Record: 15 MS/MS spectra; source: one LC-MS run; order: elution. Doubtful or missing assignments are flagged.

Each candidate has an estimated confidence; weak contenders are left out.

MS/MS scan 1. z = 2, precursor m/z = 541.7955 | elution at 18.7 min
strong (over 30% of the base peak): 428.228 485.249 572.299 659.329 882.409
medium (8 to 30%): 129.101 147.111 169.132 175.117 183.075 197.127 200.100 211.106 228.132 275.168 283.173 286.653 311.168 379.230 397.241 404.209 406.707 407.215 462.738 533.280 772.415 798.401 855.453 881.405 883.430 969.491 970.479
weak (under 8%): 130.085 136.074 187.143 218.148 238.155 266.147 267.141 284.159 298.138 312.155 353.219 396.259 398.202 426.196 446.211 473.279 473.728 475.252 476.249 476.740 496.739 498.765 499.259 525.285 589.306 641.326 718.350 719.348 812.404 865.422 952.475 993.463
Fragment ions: [(147.11, "y1 +K"), (218.15, "y2 +A"), (275.17, "y3 +G"), (404.21, "y4 +E"), (475.25, "y5 +A"), (572.30, "y6 +P"), (286.65, "y6 2+"), (659.33, "y7 +S"), (772.42, "y8 +L"), (855.45, "y9 +T[-18.0106]"), (428.23, "y9 2+"), (969.49, "y10 +N"), (485.25, "y10 2+"), (228.13, "b2 +LN"), (311.17, "b3 +T[-18.0106]"), (129.10, "y1-H2O"), (130.09, "y1-NH3"), (476.25, "y10-H2O 2+"), (476.74, "y10-NH3 2+"), (211.11, "b2-NH3"), (283.17, "a3"), (533.28, "precursor-NH3 2+"), (169.13, "internal T[-18.0106]L-CO"), (197.13, "internal T[-18.0106]L"), (266.15, "internal T[-18.0106]LS-H2O"), (284.16, "internal T[-18.0106]LS"), (298.14, "internal PAE"), (398.20, "internal NT[-18.0106]LS"), (426.20, "internal PAEGA")]
Peptide: LNT[-18.0106]LSPAEGAK (prob. 0.90)
Explained intensity: 61%; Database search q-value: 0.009; Stretches of unproven order: none

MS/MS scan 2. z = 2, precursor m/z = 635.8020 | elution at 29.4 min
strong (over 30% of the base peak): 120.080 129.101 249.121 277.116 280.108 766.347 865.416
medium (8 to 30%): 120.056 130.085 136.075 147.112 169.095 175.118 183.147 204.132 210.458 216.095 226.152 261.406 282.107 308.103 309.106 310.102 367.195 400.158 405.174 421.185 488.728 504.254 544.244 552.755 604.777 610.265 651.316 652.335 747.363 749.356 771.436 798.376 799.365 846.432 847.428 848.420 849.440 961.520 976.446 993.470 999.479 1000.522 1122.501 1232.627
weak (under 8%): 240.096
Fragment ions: [(147.11, "y1 +K"), (204.13, "y2 +G"), (367.20, "y3 +Y"), (504.25, "y4 +H"), (651.32, "y5 +F"), (865.42, "y7 +VD"), (993.47, "y8 +Q"), (1122.50, "y9 +E"), (277.12, "b2 +FE"), (405.17, "b3 +Q"), (129.10, "y1-H2O"), (130.09, "y1-NH3"), (976.45, "y8-NH3"), (488.73, "y8-NH3 2+"), (552.76, "y9-H2O 2+"), (249.12, "a2"), (400.16, "internal DFH"), (120.08, "immonium F"), (136.08, "immonium Y")]
Peptide: FEQVDFHYGK at M+1 (prob. 0.99)
Explained intensity: 52%; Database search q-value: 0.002; Stretches of unproven order: V4-D5

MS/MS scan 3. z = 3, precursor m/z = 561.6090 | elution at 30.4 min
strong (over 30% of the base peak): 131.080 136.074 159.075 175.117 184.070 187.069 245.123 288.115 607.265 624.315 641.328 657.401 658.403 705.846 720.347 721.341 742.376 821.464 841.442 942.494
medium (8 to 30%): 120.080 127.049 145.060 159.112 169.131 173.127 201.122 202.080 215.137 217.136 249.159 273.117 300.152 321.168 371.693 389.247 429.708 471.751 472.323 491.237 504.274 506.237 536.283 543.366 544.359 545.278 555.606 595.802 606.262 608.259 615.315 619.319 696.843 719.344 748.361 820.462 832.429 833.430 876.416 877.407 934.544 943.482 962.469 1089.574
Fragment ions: [(175.12, "y1 +R"), (504.27, "y4 +D[+14.0157]IS"), (641.33, "y5 +H"), (321.17, "y5 2+"), (742.38, "y6 +T"), (371.69, "y6 2+"), (841.44, "y7 +V"), (942.49, "y8 +T"), (471.75, "y8 2+"), (545.28, "y9 2+ +F"), (595.80, "y10 2+ +T"), (624.32, "y11 2+ +G"), (705.85, "y12 2+ +Y"), (145.06, "b2 +GS"), (202.08, "b3 +G"), (273.12, "b4 +A"), (245.12, "y2-NH3"), (536.28, "y9-H2O 2+"), (615.32, "y11-H2O 2+"), (696.84, "y12-H2O 2+"), (127.05, "b2-H2O"), (184.07, "b3-H2O"), (555.61, "precursor-H2O 3+"), (131.08, "internal GT-CO"), (159.08, "internal GT"), (173.13, "internal TV-CO"), (201.12, "internal TV"), (120.08, "immonium F"), (136.07, "immonium Y")]
Peptide: GSGAYGTFTVTHD[+14.0157]ISR (prob. 0.85); anything else (prob. 0.15)
Explained intensity: 53%; Stretches of unproven order: G1-S2, D13-S15

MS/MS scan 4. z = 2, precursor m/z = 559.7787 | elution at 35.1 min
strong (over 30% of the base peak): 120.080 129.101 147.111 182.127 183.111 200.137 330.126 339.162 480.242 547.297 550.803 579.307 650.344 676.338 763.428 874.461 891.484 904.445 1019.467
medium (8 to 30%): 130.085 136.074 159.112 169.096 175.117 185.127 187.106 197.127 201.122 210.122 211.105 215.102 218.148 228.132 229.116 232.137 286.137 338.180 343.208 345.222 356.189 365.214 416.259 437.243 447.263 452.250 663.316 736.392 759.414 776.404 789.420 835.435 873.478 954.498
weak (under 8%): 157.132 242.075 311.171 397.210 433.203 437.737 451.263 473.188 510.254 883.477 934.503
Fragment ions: no assignments
Peptide: no peptide assigned

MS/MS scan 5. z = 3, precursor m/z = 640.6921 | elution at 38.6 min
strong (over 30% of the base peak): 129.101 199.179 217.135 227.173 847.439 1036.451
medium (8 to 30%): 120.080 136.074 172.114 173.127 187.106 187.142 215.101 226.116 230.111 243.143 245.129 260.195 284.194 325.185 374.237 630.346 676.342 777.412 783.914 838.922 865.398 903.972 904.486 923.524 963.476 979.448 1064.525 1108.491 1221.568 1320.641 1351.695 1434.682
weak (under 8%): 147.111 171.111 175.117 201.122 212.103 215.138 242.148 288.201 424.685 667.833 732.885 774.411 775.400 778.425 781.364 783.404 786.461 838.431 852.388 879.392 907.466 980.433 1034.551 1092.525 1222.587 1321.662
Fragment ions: [(260.20, "y2 +KL"), (374.24, "y3 +N"), (786.46, "y7"), (923.52, "y8 +H"), (1351.70, "y12"), (676.34, "y12 2+"), (732.89, "y13 2+ +I"), (783.40, "y14 2+ +T"), (847.44, "y16 2+ +GA"), (903.97, "y17 2+ +L"), (227.17, "b2 +IL"), (284.19, "b3 +G"), (667.83, "b13 2+"), (774.41, "y14-H2O 2+"), (838.43, "y16-H2O 2+"), (838.92, "y16-NH3 2+"), (199.18, "a2"), (212.10, "internal GAT-H2O"), (230.11, "internal GAT"), (242.15, "internal LGA")]
Peptide: ILGATIDQNAHAELVNKL (prob. 0.99)
Explained intensity: 37%; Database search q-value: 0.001; Stretches of unproven order: D7-A10, A12-E13, L14-V15, K17-L18

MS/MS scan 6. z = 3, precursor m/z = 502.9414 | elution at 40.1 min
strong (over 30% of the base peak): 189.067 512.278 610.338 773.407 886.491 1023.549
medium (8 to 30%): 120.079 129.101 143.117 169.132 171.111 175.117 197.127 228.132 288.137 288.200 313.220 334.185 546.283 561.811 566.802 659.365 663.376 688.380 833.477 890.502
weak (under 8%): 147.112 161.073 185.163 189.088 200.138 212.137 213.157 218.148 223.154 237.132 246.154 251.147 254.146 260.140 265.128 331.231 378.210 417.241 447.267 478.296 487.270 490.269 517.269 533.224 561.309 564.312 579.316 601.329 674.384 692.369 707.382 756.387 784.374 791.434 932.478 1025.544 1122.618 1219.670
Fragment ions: [(175.12, "y1 +R"), (288.20, "y2 +I"), (417.24, "y3 +E"), (546.28, "y4 +E"), (659.37, "y5 +I"), (773.41, "y6 +N"), (886.49, "y7 +I"), (1023.55, "y8 +H"), (512.28, "y8 2+"), (1122.62, "y9 +V"), (561.81, "y9 2+"), (1219.67, "y10 +P"), (610.34, "y10 2+"), (688.38, "y12 2+ +GV"), (189.07, "b2 +MG"), (288.14, "b3 +V"), (756.39, "y6-NH3"), (601.33, "y10-H2O 2+"), (161.07, "a2"), (260.14, "a3"), (169.13, "internal VP-CO"), (197.13, "internal VP"), (200.14, "internal IN-CO"), (223.15, "internal HI-CO"), (228.13, "internal IN"), (237.13, "internal VH"), (251.15, "internal HI"), (254.15, "internal GVP"), (334.19, "internal PVH"), (447.27, "internal PVHI"), (561.31, "internal PVHIN")]
Peptide: MGVPVHINIEEIR (prob. 0.99)
Explained intensity: 73%; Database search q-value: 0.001; Stretches of unproven order: none

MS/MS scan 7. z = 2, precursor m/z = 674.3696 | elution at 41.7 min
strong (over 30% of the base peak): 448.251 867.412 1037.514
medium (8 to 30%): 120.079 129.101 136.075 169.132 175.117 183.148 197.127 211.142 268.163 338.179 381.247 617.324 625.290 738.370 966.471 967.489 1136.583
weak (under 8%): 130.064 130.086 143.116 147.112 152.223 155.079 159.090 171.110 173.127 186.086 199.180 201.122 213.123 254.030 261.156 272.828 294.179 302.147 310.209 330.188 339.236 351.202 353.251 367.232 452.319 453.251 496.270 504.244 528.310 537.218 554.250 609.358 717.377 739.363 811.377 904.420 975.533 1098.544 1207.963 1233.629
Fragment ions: [(175.12, "y1 +R"), (338.18, "y2 +Y"), (554.25, "y4 +SE"), (625.29, "y5 +A"), (738.37, "y6 +I"), (867.41, "y7 +E"), (966.47, "y8 +V"), (1037.51, "y9 +A"), (1136.58, "y10 +V"), (1233.63, "y11 +P"), (617.32, "y11 2+"), (211.14, "b2 +IP"), (310.21, "b3 +V"), (381.25, "b4 +A"), (609.36, "b6 +VE"), (537.22, "y4-NH3"), (183.15, "a2"), (353.25, "a4"), (143.12, "internal VA-CO"), (169.13, "internal PV-CO"), (171.11, "internal VA"), (197.13, "internal PV"), (268.16, "internal PVA"), (367.23, "internal PVAV"), (496.27, "internal PVAVE"), (136.08, "immonium Y")]
Peptide: IPVAVEIASEYR at M+1 (prob. 0.99)
Explained intensity: 58%; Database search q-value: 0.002; Stretches of unproven order: S9-E10

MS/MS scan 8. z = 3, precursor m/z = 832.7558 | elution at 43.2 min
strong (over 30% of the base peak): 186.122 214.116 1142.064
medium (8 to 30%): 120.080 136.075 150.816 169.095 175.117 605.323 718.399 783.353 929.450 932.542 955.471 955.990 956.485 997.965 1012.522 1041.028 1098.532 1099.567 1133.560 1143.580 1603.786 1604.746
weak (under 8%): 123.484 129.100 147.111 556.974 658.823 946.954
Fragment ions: [(175.12, "y1 +R"), (605.32, "y5"), (718.40, "y6 +I"), (932.54, "y8 +TI"), (1603.79, "y14"), (955.99, "y17 2+ +AHV"), (1012.52, "y18 2+ +I"), (1041.03, "y19 2+ +G"), (1098.53, "y20 2+ +D"), (1142.06, "y21 2+ +S"), (214.12, "b2 +NV"), (1143.58, "y10-H2O"), (1133.56, "y21-NH3 2+"), (186.12, "a2"), (120.08, "immonium F"), (956.49, "y17 2+ isotope")]
Peptide: NVSDGIAHVHASFNN[+0.9840]TIITITDR (prob. 0.65); NVSDGIAHVHASFN[+0.9840]NTIITITDR (prob. 0.15); anything else (prob. 0.20)

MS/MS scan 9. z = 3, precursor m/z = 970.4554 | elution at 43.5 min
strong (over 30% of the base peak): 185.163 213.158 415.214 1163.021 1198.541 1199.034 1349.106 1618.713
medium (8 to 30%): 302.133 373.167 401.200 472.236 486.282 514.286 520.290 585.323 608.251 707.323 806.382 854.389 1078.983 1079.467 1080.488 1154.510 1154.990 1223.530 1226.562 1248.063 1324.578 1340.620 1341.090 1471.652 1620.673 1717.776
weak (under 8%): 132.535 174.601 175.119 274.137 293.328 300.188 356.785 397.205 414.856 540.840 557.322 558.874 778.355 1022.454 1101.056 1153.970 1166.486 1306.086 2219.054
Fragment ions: no assignments
Peptide: no reliable match

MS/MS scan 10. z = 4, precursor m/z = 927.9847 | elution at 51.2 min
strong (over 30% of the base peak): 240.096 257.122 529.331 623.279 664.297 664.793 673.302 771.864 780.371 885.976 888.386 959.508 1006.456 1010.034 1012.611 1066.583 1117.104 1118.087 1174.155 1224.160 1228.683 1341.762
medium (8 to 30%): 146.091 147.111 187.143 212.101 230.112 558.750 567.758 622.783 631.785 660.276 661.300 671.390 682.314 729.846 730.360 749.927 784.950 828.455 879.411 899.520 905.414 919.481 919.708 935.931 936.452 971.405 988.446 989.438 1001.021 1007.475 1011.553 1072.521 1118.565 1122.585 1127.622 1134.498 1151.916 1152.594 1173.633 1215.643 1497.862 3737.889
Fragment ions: [(147.11, "y1 +K"), (529.33, "y5"), (899.52, "y8 +QNK"), (1012.61, "y9 +I"), (1127.62, "y10 +D"), (1228.68, "y11 +T"), (1341.76, "y12 +L"), (671.39, "y12 2+"), (1497.86, "y14 +GV"), (784.95, "y15 2+ +A"), (828.46, "y16 2+ +S"), (885.98, "y17 2+ +N[+0.9840]"), (959.51, "y18 2+ +F"), (1010.03, "y19 2+ +T"), (1066.58, "y20 2+ +L"), (1117.10, "y21 2+ +T"), (1173.63, "y22 2+ +L"), (1224.16, "y23 2+ +T"), (257.12, "b2 +QQ"), (1001.02, "y19-H2O 2+"), (1215.64, "y23-NH3 2+"), (240.10, "b2-NH3"), (660.28, "b6-NH3"), (988.45, "b9-NH3"), (558.75, "b10-NH3 2+"), (622.78, "b11-NH3 2+"), (673.30, "b12-NH3 2+"), (729.85, "b13-NH3 2+"), (780.37, "b14-NH3 2+"), (212.10, "internal TQ-H2O"), (230.11, "internal TQ")]
Peptide: QQPGHENITQQTLTLTFN[+0.9840]SAGVLTDIQNKPALTK at M+1 (prob. 0.90)
Explained intensity: 57%; Stretches of unproven order: P3-Q11, G21-V22, Q27-K29, P30-T33

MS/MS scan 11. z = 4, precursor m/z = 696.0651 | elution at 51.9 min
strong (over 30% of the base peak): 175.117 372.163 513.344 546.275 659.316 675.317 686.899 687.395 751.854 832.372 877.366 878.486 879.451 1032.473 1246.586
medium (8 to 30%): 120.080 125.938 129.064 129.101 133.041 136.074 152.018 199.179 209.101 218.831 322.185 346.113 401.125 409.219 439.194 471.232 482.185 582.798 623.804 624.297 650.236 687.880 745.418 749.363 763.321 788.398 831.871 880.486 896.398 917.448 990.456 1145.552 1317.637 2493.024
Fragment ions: [(175.12, "y1 +R"), (322.19, "y2 +F"), (409.22, "y3 +S"), (546.28, "y4 +H"), (675.32, "y5 +E"), (788.40, "y6 +L"), (917.45, "y7 +E"), (1032.47, "y8 +D"), (1145.55, "y9 +L"), (1246.59, "y10 +T"), (623.80, "y10 2+"), (1317.64, "y11 +A"), (659.32, "y11 2+"), (751.85, "y13 2+ +GQ"), (831.87, "y14 2+ +C[+57.0215]"), (896.40, "y15 2+ +E"), (209.10, "b2 +AH"), (372.16, "b3 +Y"), (471.23, "b4 +V"), (346.11, "internal C[+57.0215]GQ"), (120.08, "immonium F"), (133.04, "immonium C(cam)"), (136.07, "immonium Y"), (832.37, "y14 2+ isotope")]
Peptide: AHYVC[+57.0215]MNIEC[+57.0215]GQATLDELEHSFR at M+1 (prob. 0.98)
Explained intensity: 50%; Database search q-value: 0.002; Stretches of unproven order: A1-H2, C5-I8, G11-Q12

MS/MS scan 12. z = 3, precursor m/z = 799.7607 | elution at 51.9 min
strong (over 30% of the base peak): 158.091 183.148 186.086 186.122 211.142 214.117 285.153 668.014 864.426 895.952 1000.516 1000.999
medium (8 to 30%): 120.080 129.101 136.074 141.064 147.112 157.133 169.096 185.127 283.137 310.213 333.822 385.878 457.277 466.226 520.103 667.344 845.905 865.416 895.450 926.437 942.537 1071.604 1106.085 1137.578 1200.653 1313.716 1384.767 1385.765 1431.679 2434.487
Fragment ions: [(147.11, "y1 +K"), (466.23, "y4 +STM"), (864.43, "y8"), (845.91, "y16 2+"), (895.45, "y17 2+ +V"), (1000.52, "y19 2+ +PI"), (186.09, "b2 +NA"), (283.14, "b3 +P"), (129.10, "y1-H2O"), (158.09, "a2"), (310.21, "internal PIV"), (457.28, "internal PIVF"), (120.08, "immonium F"), (895.95, "y17 2+ isotope")]
Peptide: NAPLPIVFITGHGDVPMAVSTMK at M+2 (prob. 0.90)
Explained intensity: 36%; Stretches of unproven order: N1-A2, P5-I6, F8-V15, P16-V19, S20-M22

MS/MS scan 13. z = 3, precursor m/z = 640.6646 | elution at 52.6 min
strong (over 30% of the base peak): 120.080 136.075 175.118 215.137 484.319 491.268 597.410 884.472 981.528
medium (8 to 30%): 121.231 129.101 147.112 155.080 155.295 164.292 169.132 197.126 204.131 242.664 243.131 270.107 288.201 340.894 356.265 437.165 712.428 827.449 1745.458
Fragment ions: [(288.20, "y2 +VR[+14.0157]"), (484.32, "y4 +PV"), (242.66, "y4 2+"), (597.41, "y5 +L"), (712.43, "y6 +D"), (827.45, "y7 +D"), (884.47, "y8 +G"), (981.53, "y9 +P"), (491.27, "y9 2+"), (243.13, "b2 +EL"), (215.14, "a2"), (155.08, "internal PG"), (169.13, "internal PV-CO"), (197.13, "internal PV"), (270.11, "internal PGD"), (437.17, "internal SAYD"), (120.08, "immonium F"), (136.08, "immonium Y")]
Peptide: ELLSAYDFPGDDLPVVR[+14.0157] (prob. 0.55); anything else (prob. 0.45)

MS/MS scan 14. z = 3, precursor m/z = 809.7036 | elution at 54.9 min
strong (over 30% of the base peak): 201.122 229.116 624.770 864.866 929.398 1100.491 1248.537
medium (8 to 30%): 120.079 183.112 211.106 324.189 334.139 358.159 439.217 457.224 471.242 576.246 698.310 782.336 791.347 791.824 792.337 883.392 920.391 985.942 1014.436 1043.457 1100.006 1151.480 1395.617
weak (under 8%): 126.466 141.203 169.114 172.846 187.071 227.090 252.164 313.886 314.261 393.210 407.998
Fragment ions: no assignments
Peptide: no peptide assigned

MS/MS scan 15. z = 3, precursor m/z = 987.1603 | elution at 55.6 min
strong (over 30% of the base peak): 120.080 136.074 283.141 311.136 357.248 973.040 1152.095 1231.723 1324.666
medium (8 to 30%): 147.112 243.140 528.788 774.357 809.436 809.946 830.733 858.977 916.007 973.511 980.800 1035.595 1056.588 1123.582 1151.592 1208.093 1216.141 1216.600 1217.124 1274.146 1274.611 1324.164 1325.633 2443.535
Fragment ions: [(147.11, "y1 +K"), (357.25, "y3 +PL"), (1035.60, "y8"), (1231.72, "y10 +PV"), (809.44, "y14 2+"), (858.98, "y15 2+ +V"), (973.04, "y17 2+ +DL"), (1123.58, "y19 2+ +N[+0.9840]W"), (1152.10, "y20 2+ +G"), (1216.60, "y21 2+ +E"), (1274.15, "y22 2+ +D"), (1324.67, "y23 2+ +T"), (311.14, "b2 +FY"), (1208.09, "y21-NH3 2+"), (283.14, "a2"), (980.80, "precursor-H2O 3+"), (120.08, "immonium F"), (136.07, "immonium Y")]
Peptide: FYTDEGN[+0.9840]WDLVGNNTPVFFIRDPLK at M+1 (prob. 0.65); FYTDEGNWDLVGNNTPVFFIRDPLK at M+2 (prob. 0.10); FYTDEGNWDLVGN[+0.9840]NTPVFFIRDPLK at M+1 (prob. 0.10); FYTDEGNWDLVGNN[+0.9840]TPVFFIRDPLK at M+1 (prob. 0.05)

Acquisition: Proteins were digested with trypsin. Spectra were acquired by HCD fragmentation; the instrument was Orbitrap Exploris 480.